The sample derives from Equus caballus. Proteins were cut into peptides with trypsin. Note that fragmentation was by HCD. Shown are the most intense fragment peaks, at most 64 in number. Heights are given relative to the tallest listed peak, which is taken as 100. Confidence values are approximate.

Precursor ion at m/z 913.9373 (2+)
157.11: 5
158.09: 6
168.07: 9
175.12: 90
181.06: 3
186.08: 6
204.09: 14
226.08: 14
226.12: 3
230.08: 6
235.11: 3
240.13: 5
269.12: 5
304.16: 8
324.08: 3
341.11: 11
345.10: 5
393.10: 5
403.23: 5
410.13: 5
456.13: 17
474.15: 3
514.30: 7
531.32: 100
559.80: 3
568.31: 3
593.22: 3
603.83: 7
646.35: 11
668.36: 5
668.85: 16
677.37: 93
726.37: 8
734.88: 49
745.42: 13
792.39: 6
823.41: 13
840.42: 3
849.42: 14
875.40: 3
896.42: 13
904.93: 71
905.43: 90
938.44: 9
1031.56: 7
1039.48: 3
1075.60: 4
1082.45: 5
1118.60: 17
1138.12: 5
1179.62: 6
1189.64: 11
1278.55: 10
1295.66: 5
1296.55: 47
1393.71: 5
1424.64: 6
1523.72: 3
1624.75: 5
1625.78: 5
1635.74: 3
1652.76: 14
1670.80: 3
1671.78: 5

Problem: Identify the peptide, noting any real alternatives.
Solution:
  ENDDFASFRVDKVER (99%)

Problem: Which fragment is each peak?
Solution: 157.11 y1-H2O; 158.09 y1-NH3; 175.12 y1; 226.08 b2-H2O; 230.08 internal ND; 235.11 internal SF; 304.16 y2; 341.11 b3-H2O; 345.10 internal NDD; 403.23 y3; 456.13 b4-H2O; 474.15 b4; 514.30 y4-NH3; 531.32 y4; 559.80 y9-NH3^2; 568.31 y9^2; 603.83 y10^2; 646.35 y5; 668.36 y11-H2O^2; 668.85 y11-NH3^2; 677.37 y11^2; 726.37 y12-NH3^2; 734.88 y12^2; 745.42 y6; 792.39 y13^2; 849.42 y14^2; 904.93 prec-H2O^2; 905.43 prec-NH3^2; 1031.56 y8-NH3; 1082.45 b9; 1118.60 y9-NH3; 1189.64 y10-NH3; 1278.55 b11-H2O; 1296.55 b11; 1424.64 b12; 1523.72 b13; 1635.74 b14-NH3; 1652.76 b14

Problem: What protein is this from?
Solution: Histidine-rich glycoprotein (hrg, A0A915VF08), residues 171 to 185.